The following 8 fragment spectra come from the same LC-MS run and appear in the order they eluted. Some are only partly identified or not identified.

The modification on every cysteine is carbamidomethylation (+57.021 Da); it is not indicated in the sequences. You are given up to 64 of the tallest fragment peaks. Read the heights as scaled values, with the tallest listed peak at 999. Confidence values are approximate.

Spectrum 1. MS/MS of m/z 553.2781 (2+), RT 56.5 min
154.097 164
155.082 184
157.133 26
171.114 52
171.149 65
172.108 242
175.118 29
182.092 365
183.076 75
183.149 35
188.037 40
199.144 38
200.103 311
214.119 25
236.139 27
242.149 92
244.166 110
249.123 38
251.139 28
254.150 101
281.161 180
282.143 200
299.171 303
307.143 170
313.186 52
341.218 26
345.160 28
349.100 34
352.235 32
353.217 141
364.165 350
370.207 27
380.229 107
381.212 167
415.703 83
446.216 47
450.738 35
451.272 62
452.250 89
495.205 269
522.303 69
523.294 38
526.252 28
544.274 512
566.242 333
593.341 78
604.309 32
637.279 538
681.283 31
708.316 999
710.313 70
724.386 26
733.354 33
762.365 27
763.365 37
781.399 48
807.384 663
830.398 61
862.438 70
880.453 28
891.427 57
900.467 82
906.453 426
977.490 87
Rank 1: QAVVAAAMGCK 0.99
Cleavages seen: 9 of 10 | Protein match: Thioredoxin reductase (trxB, O66790) | Species: Aquifex aeolicus
What each peak is:
154.097 164 ?
155.082 184 ?
157.133 26 ?
171.114 52 internal AV
171.149 65 internal VV-CO
172.108 242 a2+
175.118 29 ?
182.092 365 b2-H2O+
183.076 75 b2-NH3+
183.149 35 ?
188.037 40 ?
199.144 38 internal VV
200.103 311 b2+
214.119 25 internal AAA
236.139 27 ?
242.149 92 internal VAA
244.166 110 ?
249.123 38 ?
251.139 28 ?
254.150 101 ?
281.161 180 b3-H2O+
282.143 200 b3-NH3+
299.171 303 b3+
307.143 170 y2+
313.186 52 internal VAAA
341.218 26 internal AVVA
345.160 28 internal AAAM
349.100 34 internal MGC
352.235 32 ?
353.217 141 ?
364.165 350 y3+
370.207 27 ?
380.229 107 b4-H2O+
381.212 167 b4-NH3+
415.703 83 ?
446.216 47 ?
450.738 35 ?
451.272 62 ?
452.250 89 b5-NH3+
495.205 269 y4+
522.303 69 b6-H2O+
523.294 38 ?
526.252 28 ?
544.274 512 p-H2O++
566.242 333 y5+
593.341 78 b7-H2O+
604.309 32 ?
637.279 538 y6+
681.283 31 ?
708.316 999 y7+
710.313 70 ?
724.386 26 b8-H2O+
733.354 33 ?
762.365 27 ?
763.365 37 ?
781.399 48 b9-H2O+
807.384 663 y8+
830.398 61 ?
862.438 70 ?
880.453 28 ?
891.427 57 ?
900.467 82 ?
906.453 426 y9+
977.490 87 y10+

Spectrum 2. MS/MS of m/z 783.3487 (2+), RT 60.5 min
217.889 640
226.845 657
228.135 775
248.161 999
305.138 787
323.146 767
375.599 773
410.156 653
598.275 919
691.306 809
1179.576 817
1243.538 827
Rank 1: GQHGAFEESM[+15.9949]IDTK 0.60
What each peak is:
217.889 640 ?
226.845 657 ?
228.135 775 ?
248.161 999 y2+
305.138 787 b3-H2O+
323.146 767 b3+
375.599 773 ?
410.156 653 ?
598.275 919 b6+
691.306 809 ?
1179.576 817 ?
1243.538 827 y11+

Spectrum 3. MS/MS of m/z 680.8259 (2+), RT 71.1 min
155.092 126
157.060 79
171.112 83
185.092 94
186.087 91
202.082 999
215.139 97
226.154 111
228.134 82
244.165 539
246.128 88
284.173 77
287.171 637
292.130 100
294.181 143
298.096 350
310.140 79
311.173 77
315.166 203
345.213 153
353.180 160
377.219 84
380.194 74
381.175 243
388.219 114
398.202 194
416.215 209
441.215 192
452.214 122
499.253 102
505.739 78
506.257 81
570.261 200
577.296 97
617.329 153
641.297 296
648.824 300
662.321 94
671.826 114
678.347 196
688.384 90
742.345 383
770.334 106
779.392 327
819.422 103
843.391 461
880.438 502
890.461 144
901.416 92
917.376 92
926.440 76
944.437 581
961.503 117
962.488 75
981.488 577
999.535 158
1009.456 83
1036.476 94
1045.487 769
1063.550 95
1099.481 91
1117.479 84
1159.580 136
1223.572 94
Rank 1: SGGLTTTTAEM[+15.9949]FK via the M+1 peak 0.90
Cleavages seen: 9 of 12
What each peak is:
155.092 126 ?
157.060 79 ?
171.112 83 ?
185.092 94 ?
186.087 91 ?
202.082 999 b3+
215.139 97 ?
226.154 111 ?
228.134 82 internal GGL
244.165 539 ?
246.128 88 ?
284.173 77 ?
287.171 637 a4+
292.130 100 ?
294.181 143 y2+
298.096 350 ?
310.140 79 ?
311.173 77 ?
315.166 203 b4+
345.213 153 ?
353.180 160 ?
377.219 84 y3-CH4SO+
380.194 74 ?
381.175 243 ?
388.219 114 a5+
398.202 194 b5-H2O+
416.215 209 b5+
441.215 192 y3+
452.214 122 ?
499.253 102 b6-H2O+
505.739 78 ?
506.257 81 ?
570.261 200 y4+
577.296 97 y5-CH4SO+
617.329 153 ?
641.297 296 y5+
648.824 300 ?
662.321 94 ?
671.826 114 ?
678.347 196 y6-CH4SO+
688.384 90 ?
742.345 383 y6+
770.334 106 ?
779.392 327 y7-CH4SO+
819.422 103 ?
843.391 461 y7+
880.438 502 y8-CH4SO+
890.461 144 ?
901.416 92 ?
917.376 92 ?
926.440 76 ?
944.437 581 y8+
961.503 117 ?
962.488 75 ?
981.488 577 y9-CH4SO+
999.535 158 ?
1009.456 83 ?
1036.476 94 ?
1045.487 769 y9+
1063.550 95 ?
1099.481 91 ?
1117.479 84 ?
1159.580 136 ?
1223.572 94 ?

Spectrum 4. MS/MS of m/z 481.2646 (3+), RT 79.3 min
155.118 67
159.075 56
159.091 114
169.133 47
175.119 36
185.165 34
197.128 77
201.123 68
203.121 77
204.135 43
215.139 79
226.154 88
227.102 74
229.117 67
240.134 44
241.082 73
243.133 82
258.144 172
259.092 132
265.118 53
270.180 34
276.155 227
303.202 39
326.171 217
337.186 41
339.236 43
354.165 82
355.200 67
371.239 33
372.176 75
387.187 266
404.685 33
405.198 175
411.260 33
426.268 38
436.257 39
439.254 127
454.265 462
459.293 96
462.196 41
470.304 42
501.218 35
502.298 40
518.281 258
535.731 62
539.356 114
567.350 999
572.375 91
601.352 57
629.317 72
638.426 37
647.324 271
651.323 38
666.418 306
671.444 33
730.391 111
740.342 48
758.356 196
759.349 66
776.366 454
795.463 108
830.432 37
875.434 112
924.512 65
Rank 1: KPEVIVEEIEEK 0.99
Cleavages seen: 9 of 11 | Protein match: Translation initiation factor IF-2 (infB, O67825) | Species: Aquifex aeolicus
What each peak is:
155.118 67 ?
159.075 56 ?
159.091 114 ?
169.133 47 ?
175.119 36 ?
185.165 34 ?
197.128 77 ?
201.123 68 internal EV-CO
203.121 77 ?
204.135 43 ?
215.139 79 internal EI-CO
226.154 88 b2+
227.102 74 internal PE
229.117 67 internal EV
240.134 44 ?
241.082 73 internal EE-H2O
243.133 82 internal EI
258.144 172 y2-H2O+
259.092 132 internal EE
265.118 53 ?
270.180 34 ?
276.155 227 y2+
303.202 39 ?
326.171 217 internal PEV
337.186 41 b3-H2O+
339.236 43 ?
354.165 82 internal EEI-H2O
355.200 67 b3+
371.239 33 ?
372.176 75 internal EEI
387.187 266 y3-H2O+
404.685 33 ?
405.198 175 y3+
411.260 33 ?
426.268 38 a4+
436.257 39 b4-H2O+
439.254 127 internal PEVI
454.265 462 b4+
459.293 96 ?
462.196 41 ?
470.304 42 ?
501.218 35 internal EEIE
502.298 40 ?
518.281 258 y4+
535.731 62 ?
539.356 114 a5+
567.350 999 b5+
572.375 91 ?
601.352 57 ?
629.317 72 y5-H2O+
638.426 37 a6+
647.324 271 y5+
651.323 38 ?
666.418 306 b6+
671.444 33 ?
730.391 111 ?
740.342 48 ?
758.356 196 y6-H2O+
759.349 66 ?
776.366 454 y6+
795.463 108 b7+
830.432 37 ?
875.434 112 y7+
924.512 65 ?

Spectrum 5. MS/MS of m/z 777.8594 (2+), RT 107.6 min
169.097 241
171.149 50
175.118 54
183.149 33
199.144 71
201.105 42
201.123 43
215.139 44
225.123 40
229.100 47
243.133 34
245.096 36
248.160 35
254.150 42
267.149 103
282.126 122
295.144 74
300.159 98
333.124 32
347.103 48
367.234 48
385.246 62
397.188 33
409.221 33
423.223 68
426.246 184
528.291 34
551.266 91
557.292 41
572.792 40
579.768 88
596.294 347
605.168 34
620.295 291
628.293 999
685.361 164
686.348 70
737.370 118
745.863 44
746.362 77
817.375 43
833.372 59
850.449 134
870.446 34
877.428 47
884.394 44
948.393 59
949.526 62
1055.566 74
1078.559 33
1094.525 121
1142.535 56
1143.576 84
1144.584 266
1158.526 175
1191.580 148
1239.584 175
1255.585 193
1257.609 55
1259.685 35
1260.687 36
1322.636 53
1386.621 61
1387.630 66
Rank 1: APMPPIDM[+15.9949]EMPPGR 0.95
Cleavages seen: 8 of 13 | Protein match: Ferredoxin oxidoreductase alpha subunit (forA1, O67254) | Species: Aquifex aeolicus
What each peak is:
169.097 241 b2+
171.149 50 ?
175.118 54 y1+
183.149 33 ?
199.144 71 ?
201.105 42 ?
201.123 43 ?
215.139 44 ?
225.123 40 ?
229.100 47 ?
243.133 34 ?
245.096 36 ?
248.160 35 ?
254.150 42 ?
267.149 103 ?
282.126 122 b3-H2O+
295.144 74 ?
300.159 98 ?
333.124 32 ?
347.103 48 ?
367.234 48 ?
385.246 62 ?
397.188 33 b4+
409.221 33 y4-NH3+
423.223 68 internal PPID
426.246 184 y4+
528.291 34 ?
551.266 91 ?
557.292 41 y5+
572.792 40 ?
579.768 88 y10++
596.294 347 y11-CH4SO++
605.168 34 ?
620.295 291 ?
628.293 999 y11++
685.361 164 ?
686.348 70 ?
737.370 118 ?
745.863 44 p-CH4SO++
746.362 77 p-CH4SO++ isotope
817.375 43 ?
833.372 59 y7+
850.449 134 ?
870.446 34 ?
877.428 47 ?
884.394 44 y8-CH4SO+
948.393 59 y8+
949.526 62 ?
1055.566 74 ?
1078.559 33 ?
1094.525 121 y10-CH4SO+
1142.535 56 ?
1143.576 84 ?
1144.584 266 ?
1158.526 175 y10+
1191.580 148 y11-CH4SO+
1239.584 175 ?
1255.585 193 y11+
1257.609 55 ?
1259.685 35 ?
1260.687 36 ?
1322.636 53 ?
1386.621 61 y12+
1387.630 66 y12+ isotope

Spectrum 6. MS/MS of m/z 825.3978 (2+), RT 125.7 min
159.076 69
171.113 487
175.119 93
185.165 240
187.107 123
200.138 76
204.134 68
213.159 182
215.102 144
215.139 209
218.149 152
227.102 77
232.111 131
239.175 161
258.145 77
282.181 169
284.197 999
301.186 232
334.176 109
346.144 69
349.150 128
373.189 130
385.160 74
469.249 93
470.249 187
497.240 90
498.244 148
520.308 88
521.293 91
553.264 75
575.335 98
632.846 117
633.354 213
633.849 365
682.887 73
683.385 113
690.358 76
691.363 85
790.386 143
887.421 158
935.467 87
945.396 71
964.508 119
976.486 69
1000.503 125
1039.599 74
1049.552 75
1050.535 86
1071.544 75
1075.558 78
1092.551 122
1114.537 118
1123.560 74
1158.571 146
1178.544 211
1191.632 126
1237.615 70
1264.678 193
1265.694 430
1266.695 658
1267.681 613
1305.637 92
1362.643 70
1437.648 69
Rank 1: VLCVSDSVFSYM[+15.9949]VK 0.90
Cleavages seen: 5 of 13 | Protein match: CRISPR type III-associated protein domain-containing protein (aq_385, O66706) | Species: Aquifex aeolicus
What each peak is:
159.076 69 ?
171.113 487 ?
175.119 93 ?
185.165 240 a2+
187.107 123 ?
200.138 76 ?
204.134 68 ?
213.159 182 b2+
215.102 144 ?
215.139 209 ?
218.149 152 ?
227.102 77 ?
232.111 131 ?
239.175 161 ?
258.145 77 ?
282.181 169 ?
284.197 999 ?
301.186 232 ?
334.176 109 ?
346.144 69 ?
349.150 128 ?
373.189 130 b3+
385.160 74 ?
469.249 93 ?
470.249 187 ?
497.240 90 ?
498.244 148 ?
520.308 88 ?
521.293 91 ?
553.264 75 ?
575.335 98 ?
632.846 117 ?
633.354 213 ?
633.849 365 ?
682.887 73 ?
683.385 113 ?
690.358 76 ?
691.363 85 ?
790.386 143 y6+
887.421 158 ?
935.467 87 ?
945.396 71 ?
964.508 119 ?
976.486 69 y8+
1000.503 125 ?
1039.599 74 ?
1049.552 75 ?
1050.535 86 ?
1071.544 75 ?
1075.558 78 ?
1092.551 122 ?
1114.537 118 ?
1123.560 74 ?
1158.571 146 ?
1178.544 211 y10+
1191.632 126 ?
1237.615 70 ?
1264.678 193 ?
1265.694 430 ?
1266.695 658 ?
1267.681 613 ?
1305.637 92 ?
1362.643 70 ?
1437.648 69 y12+

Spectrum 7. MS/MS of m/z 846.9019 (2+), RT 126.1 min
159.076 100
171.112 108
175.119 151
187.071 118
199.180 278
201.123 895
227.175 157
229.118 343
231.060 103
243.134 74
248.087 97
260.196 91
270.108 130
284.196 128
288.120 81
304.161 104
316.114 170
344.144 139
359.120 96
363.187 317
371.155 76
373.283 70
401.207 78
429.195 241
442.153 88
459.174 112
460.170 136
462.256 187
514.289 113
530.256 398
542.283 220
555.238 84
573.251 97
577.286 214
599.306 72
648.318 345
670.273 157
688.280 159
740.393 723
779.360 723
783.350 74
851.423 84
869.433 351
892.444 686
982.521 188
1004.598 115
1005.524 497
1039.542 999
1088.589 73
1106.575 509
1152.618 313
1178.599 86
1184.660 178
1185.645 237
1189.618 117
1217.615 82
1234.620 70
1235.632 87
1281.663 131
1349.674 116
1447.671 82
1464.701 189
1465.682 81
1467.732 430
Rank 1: DIDDQTLIMADVSEK 0.99
Cleavages seen: 11 of 14 | Protein match: Periplasmic serine protease (aq_814, O66996) | Species: Aquifex aeolicus
What each peak is:
159.076 100 internal AD-CO
171.112 108 ?
175.119 151 ?
187.071 118 internal AD
199.180 278 ?
201.123 895 a2+
227.175 157 ?
229.118 343 b2+
231.060 103 internal DD
243.134 74 ?
248.087 97 ?
260.196 91 ?
270.108 130 ?
284.196 128 ?
288.120 81 ?
304.161 104 ?
316.114 170 ?
344.144 139 b3+
359.120 96 internal DDQ
363.187 317 y3+
371.155 76 ?
373.283 70 ?
401.207 78 ?
429.195 241 ?
442.153 88 ?
459.174 112 b4+
460.170 136 internal DDQT
462.256 187 y4+
514.289 113 ?
530.256 398 ?
542.283 220 ?
555.238 84 ?
573.251 97 ?
577.286 214 y5+
599.306 72 ?
648.318 345 y6+
670.273 157 b6-H2O+
688.280 159 b6+
740.393 723 ?
779.360 723 y7+
783.350 74 b7-H2O+
851.423 84 ?
869.433 351 ?
892.444 686 y8+
982.521 188 ?
1004.598 115 ?
1005.524 497 y9+
1039.542 999 ?
1088.589 73 ?
1106.575 509 y10+
1152.618 313 ?
1178.599 86 ?
1184.660 178 ?
1185.645 237 ?
1189.618 117 ?
1217.615 82 y11-NH3+
1234.620 70 y11+
1235.632 87 y11+ isotope
1281.663 131 ?
1349.674 116 y12+
1447.671 82 y13-NH3+
1464.701 189 y13+
1465.682 81 ?
1467.732 430 ?
Looks chimeric with: IIGEEIGLEPIPEER/2 at m/z 847.45, with 175.119 is y1+ | 227.175 is b2+ | 284.196 is b3+ | 304.161 is y2+ | 530.256 is y4+ | 542.283 is b5+ | 740.393 is y6+ | 869.433 is y7+ | 982.521 is y8+ | 1039.542 is y9+ | 1152.618 is y10+ | 1281.663 is y11+ | 1467.732 is y13+

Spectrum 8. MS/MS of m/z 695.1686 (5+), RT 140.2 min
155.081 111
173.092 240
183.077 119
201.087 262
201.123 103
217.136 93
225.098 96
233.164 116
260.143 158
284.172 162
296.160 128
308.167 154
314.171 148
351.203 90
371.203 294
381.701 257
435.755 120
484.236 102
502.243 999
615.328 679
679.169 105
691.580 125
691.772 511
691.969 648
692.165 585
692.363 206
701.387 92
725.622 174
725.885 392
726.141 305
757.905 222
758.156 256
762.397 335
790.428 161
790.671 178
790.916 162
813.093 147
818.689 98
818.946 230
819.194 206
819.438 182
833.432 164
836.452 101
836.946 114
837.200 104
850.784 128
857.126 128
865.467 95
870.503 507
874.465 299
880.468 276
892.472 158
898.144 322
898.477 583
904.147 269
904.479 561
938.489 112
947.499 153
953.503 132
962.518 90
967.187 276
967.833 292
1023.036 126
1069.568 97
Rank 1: EAIMKPQLM[+15.9949]QLKGLSEQELRDLAAFIMSHK 0.75; alternatively EAIM[+15.9949]KPQLMQLKGLSEQELRDLAAFIMSHK 0.15
Too few site-determining ions to place the modification firmly.
Protein match: Cytochrome c552 (cycB1, O66981) | Species: Aquifex aeolicus
What each peak is for the first candidate:
155.081 111 ?
173.092 240 a2+
183.077 119 b2-H2O+
201.087 262 b2+
201.123 103 internal LS
217.136 93 ?
225.098 96 internal SH
233.164 116 ?
260.143 158 internal MK
284.172 162 y2+
296.160 128 b3-H2O+
308.167 154 y5++
314.171 148 b3+
351.203 90 ?
371.203 294 y3+
381.701 257 y6++
435.755 120 ?
484.236 102 y4-H2O+
502.243 999 y4+
615.328 679 y5+
679.169 105 ?
691.580 125 ?
691.772 511 ?
691.969 648 ?
692.165 585 ?
692.363 206 ?
701.387 92 y12++
725.622 174 ?
725.885 392 ?
726.141 305 ?
757.905 222 ?
758.156 256 ?
762.397 335 y6+
790.428 161 ?
790.671 178 ?
790.916 162 ?
813.093 147 ?
818.689 98 ?
818.946 230 ?
819.194 206 ?
819.438 182 ?
833.432 164 y7+
836.452 101 ?
836.946 114 ?
837.200 104 ?
850.784 128 ?
857.126 128 ?
865.467 95 ?
870.503 507 ?
874.465 299 ?
880.468 276 b23+++
892.472 158 ?
898.144 322 ?
898.477 583 b16-H2O++
904.147 269 b24+++
904.479 561 b24+++ isotope
938.489 112 ?
947.499 153 ?
953.503 132 ?
962.518 90 ?
967.187 276 ?
967.833 292 ?
1023.036 126 y18++
1069.568 97 ?

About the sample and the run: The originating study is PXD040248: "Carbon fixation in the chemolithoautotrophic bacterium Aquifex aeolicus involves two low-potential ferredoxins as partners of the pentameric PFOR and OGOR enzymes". Sample from Aquifex aeolicus. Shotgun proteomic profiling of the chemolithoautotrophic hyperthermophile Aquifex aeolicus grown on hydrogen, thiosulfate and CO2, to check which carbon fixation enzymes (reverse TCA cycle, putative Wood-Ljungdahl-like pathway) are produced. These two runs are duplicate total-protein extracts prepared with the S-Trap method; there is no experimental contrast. The sample: strain: VF5; material: cells; medium: SME mineral medium with thiosulfate under H2/CO2; time: late exponential phase; extract: total protein extract (5% SDS), S-Trap digestion. Digestion: trypsin. Note that the data were acquired on Q Exactive with HCD fragmentation.